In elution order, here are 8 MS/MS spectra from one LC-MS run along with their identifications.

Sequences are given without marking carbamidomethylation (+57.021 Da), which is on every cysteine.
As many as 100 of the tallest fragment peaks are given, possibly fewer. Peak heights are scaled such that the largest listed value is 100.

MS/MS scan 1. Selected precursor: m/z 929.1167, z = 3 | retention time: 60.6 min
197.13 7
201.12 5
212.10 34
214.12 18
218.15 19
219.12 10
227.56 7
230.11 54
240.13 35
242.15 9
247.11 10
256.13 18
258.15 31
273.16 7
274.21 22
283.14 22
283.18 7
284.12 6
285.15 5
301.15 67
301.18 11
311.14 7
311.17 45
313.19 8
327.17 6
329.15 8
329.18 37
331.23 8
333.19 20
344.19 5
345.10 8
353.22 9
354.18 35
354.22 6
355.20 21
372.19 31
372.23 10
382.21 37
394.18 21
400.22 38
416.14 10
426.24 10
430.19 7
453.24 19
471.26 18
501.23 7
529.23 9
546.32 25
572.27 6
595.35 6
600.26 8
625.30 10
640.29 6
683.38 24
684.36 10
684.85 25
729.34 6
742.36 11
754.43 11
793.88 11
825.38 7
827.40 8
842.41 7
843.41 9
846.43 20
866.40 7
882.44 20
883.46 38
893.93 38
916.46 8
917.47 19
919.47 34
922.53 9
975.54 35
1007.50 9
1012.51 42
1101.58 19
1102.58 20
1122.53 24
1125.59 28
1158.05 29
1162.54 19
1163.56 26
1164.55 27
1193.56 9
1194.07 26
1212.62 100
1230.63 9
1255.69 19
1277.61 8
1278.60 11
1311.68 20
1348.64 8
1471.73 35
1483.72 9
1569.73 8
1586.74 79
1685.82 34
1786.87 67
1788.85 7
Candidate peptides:
1. VASAAAADNDITVDCVSLEEAHSQLAK (99%)
Ion assignments: 201.12 (y2-NH3), 212.10 (internal-ASA-H2O), 214.12 (internal-AAA), 218.15 (y2), 230.11 (internal-ASA), 240.13 (b3-H2O), 242.15 (internal-QL), 258.15 (b3), 285.15 (internal-AAAA), 301.15 (internal-ASAA), 311.17 (b4-H2O), 313.19 (internal-QLA), 329.15 (internal-AAAD), 329.18 (b4), 331.23 (y3), 333.19 (y6-H2O^2), 345.10 (internal-DND), 382.21 (b5-H2O), 400.22 (b5), 416.14 (internal-ADND), 453.24 (b6-H2O), 471.26 (b6), 546.32 (y5), 683.38 (y6), 754.43 (y7), 793.88 (y14^2), 843.41 (y15^2), 883.46 (y8), 893.93 (y16^2), 1012.51 (y9), 1122.53 (y20^2), 1125.59 (y10), 1158.05 (y21^2), 1193.56 (y22^2), 1212.62 (y11), 1311.68 (y12), 1471.73 (y13), 1569.73 (y14-NH3), 1586.74 (y14), 1685.82 (y15), 1786.87 (y16)

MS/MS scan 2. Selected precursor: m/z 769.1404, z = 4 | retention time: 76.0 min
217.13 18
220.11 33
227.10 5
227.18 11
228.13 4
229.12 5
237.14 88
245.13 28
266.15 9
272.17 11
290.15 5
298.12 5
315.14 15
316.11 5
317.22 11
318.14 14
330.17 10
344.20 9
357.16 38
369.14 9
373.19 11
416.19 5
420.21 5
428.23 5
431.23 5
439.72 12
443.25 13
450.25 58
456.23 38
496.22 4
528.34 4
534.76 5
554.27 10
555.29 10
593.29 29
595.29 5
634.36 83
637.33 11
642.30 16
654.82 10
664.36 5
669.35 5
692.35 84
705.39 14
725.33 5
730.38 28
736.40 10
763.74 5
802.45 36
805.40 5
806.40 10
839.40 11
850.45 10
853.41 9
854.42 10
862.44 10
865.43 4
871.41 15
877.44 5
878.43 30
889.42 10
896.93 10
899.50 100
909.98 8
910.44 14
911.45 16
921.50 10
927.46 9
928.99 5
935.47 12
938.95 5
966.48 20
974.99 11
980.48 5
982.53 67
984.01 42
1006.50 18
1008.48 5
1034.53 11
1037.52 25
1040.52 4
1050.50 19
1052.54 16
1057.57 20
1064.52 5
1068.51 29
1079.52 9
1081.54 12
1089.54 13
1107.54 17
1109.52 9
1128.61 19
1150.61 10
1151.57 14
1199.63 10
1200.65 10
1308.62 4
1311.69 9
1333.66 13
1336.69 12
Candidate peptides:
1. VHPMQVWQTPFVSAEHAAGTPPAPGYLGK (99%)
Ion assignments: 217.13 (internal-PF-CO), 228.13 (internal-QV), 237.14 (b2), 245.13 (internal-PF), 266.15 (internal-PPA), 315.14 (internal-WQ), 317.22 (y3), 318.14 (internal-PGY), 344.20 (internal-PFV), 357.16 (internal-PMQ), 416.19 (internal-WQT), 431.23 (internal-PFVS), 439.72 (b7^2), 450.25 (y9^2), 456.23 (internal-PMQV), 554.27 (b9^2), 593.29 (b5), 634.36 (y6), 642.30 (internal-PMQVW), 664.36 (a6), 692.35 (b6), 705.39 (y7), 802.45 (y8), 865.43 (b25^3), 878.43 (b7), 899.50 (y9), 982.53 (y10-H2O), 984.01 (y20^2), 1006.50 (b8), 1034.53 (y21^2), 1057.57 (y11), 1107.54 (b9), 1128.61 (y12), 1333.66 (b11-H2O)

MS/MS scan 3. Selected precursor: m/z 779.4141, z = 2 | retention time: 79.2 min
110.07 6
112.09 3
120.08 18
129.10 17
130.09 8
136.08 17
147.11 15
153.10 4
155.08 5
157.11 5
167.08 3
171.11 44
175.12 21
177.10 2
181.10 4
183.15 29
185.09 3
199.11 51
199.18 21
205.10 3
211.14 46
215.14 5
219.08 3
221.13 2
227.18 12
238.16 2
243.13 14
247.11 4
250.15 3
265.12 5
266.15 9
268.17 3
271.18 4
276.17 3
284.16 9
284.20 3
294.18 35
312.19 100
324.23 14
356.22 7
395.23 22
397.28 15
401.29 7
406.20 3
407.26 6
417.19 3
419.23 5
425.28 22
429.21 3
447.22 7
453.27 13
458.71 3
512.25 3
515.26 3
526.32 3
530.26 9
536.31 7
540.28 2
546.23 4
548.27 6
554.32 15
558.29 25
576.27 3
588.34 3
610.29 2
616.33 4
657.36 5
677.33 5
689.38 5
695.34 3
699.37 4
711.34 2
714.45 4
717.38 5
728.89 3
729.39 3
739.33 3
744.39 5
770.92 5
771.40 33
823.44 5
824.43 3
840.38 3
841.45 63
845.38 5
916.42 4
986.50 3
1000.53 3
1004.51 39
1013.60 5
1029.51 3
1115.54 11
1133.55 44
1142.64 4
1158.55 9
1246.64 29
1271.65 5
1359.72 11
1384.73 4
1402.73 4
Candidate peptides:
1. TPLIEYPSVYTFK (99%)
Ion assignments: 120.08 (Imm-F), 129.10 (y1-H2O), 130.09 (y1-NH3), 136.08 (Imm-Y), 147.11 (y1), 167.08 (internal-PS-H2O), 171.11 (a2), 181.10 (b2-H2O), 183.15 (internal-PL-CO), 185.09 (internal-PS), 199.11 (b2), 199.18 (internal-LI-CO), 211.14 (internal-PL), 215.14 (internal-IE-CO), 227.18 (internal-LI), 243.13 (internal-IE), 247.11 (internal-YT-H2O), 265.12 (internal-YT), 266.15 (internal-PSV-H2O), 276.17 (y2-H2O), 284.16 (internal-PSV), 284.20 (a3), 294.18 (y2), 312.19 (b3), 324.23 (internal-PLI), 356.22 (internal-LIE), 395.23 (y3), 397.28 (a4), 406.20 (internal-IEY), 407.26 (b4-H2O), 425.28 (b4), 447.22 (internal-YPSV), 453.27 (internal-PLIE), 526.32 (a5), 536.31 (b5-H2O), 540.28 (y4-H2O), 548.27 (internal-PSVYT), 554.32 (b5), 558.29 (y4), 616.33 (internal-PLIEY), 657.36 (y5), 689.38 (a6), 695.34 (internal-PSVYTF), 699.37 (b6-H2O), 717.38 (b6), 728.89 (y12^2), 729.39 (y12^2 M+1), 744.39 (y6), 823.44 (y7-H2O), 841.45 (y7), 986.50 (y8-H2O), 1000.53 (b9), 1004.51 (y8), 1115.54 (y9-H2O), 1133.55 (y9), 1246.64 (y10), 1359.72 (y11)

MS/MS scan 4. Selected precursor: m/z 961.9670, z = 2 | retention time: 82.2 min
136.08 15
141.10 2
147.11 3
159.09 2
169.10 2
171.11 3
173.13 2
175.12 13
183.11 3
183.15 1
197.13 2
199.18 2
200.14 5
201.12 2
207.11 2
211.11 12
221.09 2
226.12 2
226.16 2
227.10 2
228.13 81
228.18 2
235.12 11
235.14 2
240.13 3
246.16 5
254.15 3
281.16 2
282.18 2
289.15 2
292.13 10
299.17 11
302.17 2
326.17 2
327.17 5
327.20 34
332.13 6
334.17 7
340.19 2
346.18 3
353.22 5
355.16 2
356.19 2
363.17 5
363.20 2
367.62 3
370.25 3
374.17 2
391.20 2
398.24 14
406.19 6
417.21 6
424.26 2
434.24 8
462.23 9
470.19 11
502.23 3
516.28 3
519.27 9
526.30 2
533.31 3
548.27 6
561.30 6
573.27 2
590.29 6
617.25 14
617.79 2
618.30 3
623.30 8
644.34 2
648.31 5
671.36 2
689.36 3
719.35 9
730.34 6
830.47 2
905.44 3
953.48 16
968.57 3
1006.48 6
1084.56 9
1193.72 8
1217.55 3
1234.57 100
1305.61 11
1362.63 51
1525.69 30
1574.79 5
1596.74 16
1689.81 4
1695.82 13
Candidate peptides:
1. VQVAYGAPMTWAELCAR (99%)
Ion assignments: 136.08 (Imm-Y), 141.10 (internal-AP-CO), 159.09 (Imm-W), 169.10 (internal-AP), 171.11 (internal-VA), 175.12 (y1), 200.14 (a2), 211.11 (b2-NH3), 221.09 (internal-YG), 226.12 (internal-GAP), 228.13 (b2), 246.16 (y2), 292.13 (internal-AYG), 299.17 (internal-QVA), 327.20 (b3), 334.17 (internal-VAY), 363.17 (internal-AYGA), 370.25 (a4), 391.20 (internal-VAYG), 398.24 (b4), 406.19 (y3), 462.23 (internal-QVAY), 519.27 (y4), 533.31 (a5), 561.30 (b5), 617.79 (y10^2), 648.31 (y5), 689.36 (b7), 719.35 (y6), 905.44 (y7), 1006.48 (y8), 1217.55 (y10-NH3), 1234.57 (y10), 1305.61 (y11), 1362.63 (y12), 1525.69 (y13), 1596.74 (y14), 1695.82 (y15)

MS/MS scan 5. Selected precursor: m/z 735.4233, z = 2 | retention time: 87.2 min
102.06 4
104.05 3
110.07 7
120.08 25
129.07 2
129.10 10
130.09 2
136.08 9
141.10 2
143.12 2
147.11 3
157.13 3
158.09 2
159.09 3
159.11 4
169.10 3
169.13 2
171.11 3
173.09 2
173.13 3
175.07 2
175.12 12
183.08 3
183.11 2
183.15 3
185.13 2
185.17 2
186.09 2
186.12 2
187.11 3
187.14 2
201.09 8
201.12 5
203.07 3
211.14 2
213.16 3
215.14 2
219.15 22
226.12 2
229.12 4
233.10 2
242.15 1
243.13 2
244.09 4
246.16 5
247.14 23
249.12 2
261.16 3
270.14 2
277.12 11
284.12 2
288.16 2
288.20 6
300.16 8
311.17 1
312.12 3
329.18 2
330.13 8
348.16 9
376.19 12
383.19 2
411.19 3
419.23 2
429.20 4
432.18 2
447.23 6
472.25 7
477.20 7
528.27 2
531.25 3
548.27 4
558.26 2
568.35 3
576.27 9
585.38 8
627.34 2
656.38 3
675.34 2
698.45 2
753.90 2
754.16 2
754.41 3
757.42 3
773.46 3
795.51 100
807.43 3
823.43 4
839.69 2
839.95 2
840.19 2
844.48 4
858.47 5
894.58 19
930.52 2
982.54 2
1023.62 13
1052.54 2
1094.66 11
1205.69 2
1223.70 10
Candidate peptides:
1. VFEAEVPLPTVLR (99%)
Ion assignments: 102.06 (Imm-E), 120.08 (Imm-F), 158.09 (y1-NH3), 173.09 (internal-EA-CO), 173.13 (internal-TV-CO), 175.12 (y1), 183.08 (internal-EA-H2O), 183.11 (internal-TV-H2O), 183.15 (internal-PL-CO), 185.17 (internal-VL-CO), 201.09 (internal-EA), 201.12 (internal-TV), 211.14 (internal-PL), 213.16 (internal-VL), 219.15 (a2), 229.12 (internal-EV), 247.14 (b2), 249.12 (internal-FE-CO), 277.12 (internal-FE), 288.20 (y2), 300.16 (internal-AEV), 312.12 (internal-EAE-H2O), 330.13 (internal-EAE), 348.16 (internal-FEA), 376.19 (b3), 419.23 (a4), 429.20 (internal-EAEV), 447.23 (b4), 477.20 (internal-FEAE), 548.27 (a5), 558.26 (b5-H2O), 568.35 (y5-NH3), 576.27 (b5), 585.38 (y5), 675.34 (b6), 698.45 (y6), 795.51 (y7), 894.58 (y8), 1023.62 (y9), 1094.66 (y10), 1205.69 (y11-H2O), 1223.70 (y11)
Probably mixed in: ADGLEVTGYEEALTTAIPEAR [z=3] - 244.09 (b3), 246.16 (y2), 472.25 (y4), 656.38 (y6), 757.42 (y7), 858.47 (y8)

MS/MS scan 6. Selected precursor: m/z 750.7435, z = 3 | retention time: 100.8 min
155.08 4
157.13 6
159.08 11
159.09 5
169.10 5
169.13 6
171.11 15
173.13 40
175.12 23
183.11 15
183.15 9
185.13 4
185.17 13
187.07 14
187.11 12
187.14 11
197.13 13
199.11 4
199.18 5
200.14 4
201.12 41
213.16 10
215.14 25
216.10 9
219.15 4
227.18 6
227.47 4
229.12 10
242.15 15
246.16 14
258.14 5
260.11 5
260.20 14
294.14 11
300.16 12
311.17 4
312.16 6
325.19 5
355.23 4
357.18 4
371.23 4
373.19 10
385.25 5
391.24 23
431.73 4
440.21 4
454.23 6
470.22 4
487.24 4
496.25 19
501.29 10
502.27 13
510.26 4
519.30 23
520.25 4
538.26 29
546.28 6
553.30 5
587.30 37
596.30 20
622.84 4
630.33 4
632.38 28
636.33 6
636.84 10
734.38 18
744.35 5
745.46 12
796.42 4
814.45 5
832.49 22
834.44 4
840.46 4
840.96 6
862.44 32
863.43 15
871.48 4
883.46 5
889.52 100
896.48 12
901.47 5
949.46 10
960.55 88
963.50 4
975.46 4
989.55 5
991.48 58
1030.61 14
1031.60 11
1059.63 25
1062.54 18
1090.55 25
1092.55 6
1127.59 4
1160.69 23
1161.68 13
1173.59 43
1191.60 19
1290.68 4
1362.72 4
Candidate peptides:
1. GELTHPVQEVTVAGSLLQMLK (99%)
Ion assignments: 159.08 (a2), 169.13 (internal-PV-CO), 171.11 (internal-VA), 173.13 (internal-VT-CO), 183.11 (internal-VT-H2O), 187.07 (b2), 187.14 (internal-LT-CO), 197.13 (internal-PV), 199.18 (internal-LL-CO), 201.12 (internal-VT), 215.14 (internal-LT), 216.10 (internal-AGS), 227.18 (internal-LL), 229.12 (internal-EV), 242.15 (internal-LQ), 258.14 (internal-GSL), 260.11 (internal-QM), 260.20 (y2), 300.16 (b3), 325.19 (internal-PVQ), 355.23 (internal-LLQ), 357.18 (internal-VQE), 371.23 (internal-VTVA), 373.19 (internal-LQM), 391.24 (y3), 431.73 (b8^2), 454.23 (internal-PVQE), 487.24 (b9-H2O^2), 496.25 (b9^2), 501.29 (y4-H2O), 502.27 (y4-NH3), 519.30 (y4), 538.26 (b5), 587.30 (b11-H2O^2), 596.30 (b11^2), 632.38 (y5), 636.84 (b12-H2O^2), 734.38 (b7), 745.46 (y6), 832.49 (y7), 862.44 (b8), 889.52 (y8), 960.55 (y9), 991.48 (b9), 1059.63 (y10), 1090.55 (b10), 1173.59 (b11-H2O), 1191.60 (b11), 1290.68 (b12)

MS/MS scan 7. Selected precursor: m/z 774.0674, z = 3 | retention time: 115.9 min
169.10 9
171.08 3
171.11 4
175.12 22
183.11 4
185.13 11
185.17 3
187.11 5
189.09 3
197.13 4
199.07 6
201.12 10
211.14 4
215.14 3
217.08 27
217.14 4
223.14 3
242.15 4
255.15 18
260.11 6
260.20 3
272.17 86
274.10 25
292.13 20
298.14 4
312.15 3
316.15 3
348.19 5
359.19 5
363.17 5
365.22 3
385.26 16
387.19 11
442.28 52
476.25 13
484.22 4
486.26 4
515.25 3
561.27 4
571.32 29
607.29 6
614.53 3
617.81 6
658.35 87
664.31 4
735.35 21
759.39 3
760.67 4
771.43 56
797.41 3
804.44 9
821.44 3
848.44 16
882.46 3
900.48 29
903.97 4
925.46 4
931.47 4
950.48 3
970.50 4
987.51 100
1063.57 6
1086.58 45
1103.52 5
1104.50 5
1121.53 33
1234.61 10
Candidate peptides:
1. LAYQMGALTDGIVSELSEGLPR (99%)
Ion assignments: 169.10 (internal-VS-H2O), 171.11 (internal-GI), 175.12 (y1), 183.11 (internal-LS-H2O), 185.13 (b2), 187.11 (internal-VS), 189.09 (internal-TD-CO), 197.13 (internal-LT-H2O), 199.07 (internal-TD-H2O), 201.12 (internal-LS), 211.14 (internal-LP), 215.14 (internal-LT), 217.08 (internal-TD), 242.15 (internal-GAL), 255.15 (y2-NH3), 260.11 (internal-QM), 272.17 (y2), 292.13 (internal-YQ), 298.14 (internal-VSE-H2O), 316.15 (internal-VSE), 348.19 (b3), 363.17 (internal-AYQ), 385.26 (y3), 442.28 (y4), 476.25 (b4), 571.32 (y5), 607.29 (b5), 658.35 (y6), 664.31 (b6), 735.35 (b7), 771.43 (y7), 848.44 (b8), 882.46 (y8-H2O), 900.48 (y8), 931.47 (b9-H2O), 987.51 (y9), 1086.58 (y10), 1103.52 (b11-H2O), 1104.50 (b11-NH3), 1121.53 (b11), 1234.61 (b12)
Probably mixed in: SADLVIEAVFEDLK [z=2] - 260.20 (y2), 274.10 (b3), 387.19 (b4), 486.26 (b5), 821.44 (y7), 950.48 (y8), 1063.57 (y9)

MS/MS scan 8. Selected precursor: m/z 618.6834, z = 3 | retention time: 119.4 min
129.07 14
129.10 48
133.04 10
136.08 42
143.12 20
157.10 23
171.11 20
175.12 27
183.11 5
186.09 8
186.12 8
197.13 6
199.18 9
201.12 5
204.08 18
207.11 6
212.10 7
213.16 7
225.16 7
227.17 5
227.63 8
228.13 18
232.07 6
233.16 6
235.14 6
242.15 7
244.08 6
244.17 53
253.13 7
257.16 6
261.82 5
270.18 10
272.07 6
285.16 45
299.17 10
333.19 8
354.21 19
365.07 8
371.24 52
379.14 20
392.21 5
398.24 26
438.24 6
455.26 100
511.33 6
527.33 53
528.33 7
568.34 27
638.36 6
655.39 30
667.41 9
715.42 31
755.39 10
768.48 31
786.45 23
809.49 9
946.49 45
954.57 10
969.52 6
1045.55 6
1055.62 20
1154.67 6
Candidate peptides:
1. GVQLLLNAVCAFLPNPK (99%)
Ion assignments: 129.10 (a2), 133.04 (Imm-C(cam)), 143.12 (internal-AV-CO), 157.10 (b2), 171.11 (internal-AV), 186.09 (internal-NA), 199.18 (internal-LL-CO), 204.08 (internal-CA-CO), 212.10 (internal-PN), 227.17 (internal-LL), 228.13 (y4^2), 232.07 (internal-CA), 242.15 (internal-QL), 244.17 (y2), 257.16 (a3), 285.16 (b3), 299.17 (internal-LNA), 379.14 (internal-CAF), 398.24 (b4), 438.24 (y4-NH3), 455.26 (y4), 511.33 (b5), 568.34 (y5), 715.42 (y6), 786.45 (y7), 809.49 (b8), 946.49 (y8), 1045.55 (y9)

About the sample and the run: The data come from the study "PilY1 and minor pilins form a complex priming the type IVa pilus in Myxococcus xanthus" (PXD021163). The sample analysed here came from Myxococcus xanthus DK 1622. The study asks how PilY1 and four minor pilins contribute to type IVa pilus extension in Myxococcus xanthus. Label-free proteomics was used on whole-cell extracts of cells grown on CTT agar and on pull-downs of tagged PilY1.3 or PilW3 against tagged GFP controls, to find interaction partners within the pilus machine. The sample: strain: DK1622 derivative. Proteolysis: trypsin. Acquisition was done on Q Exactive.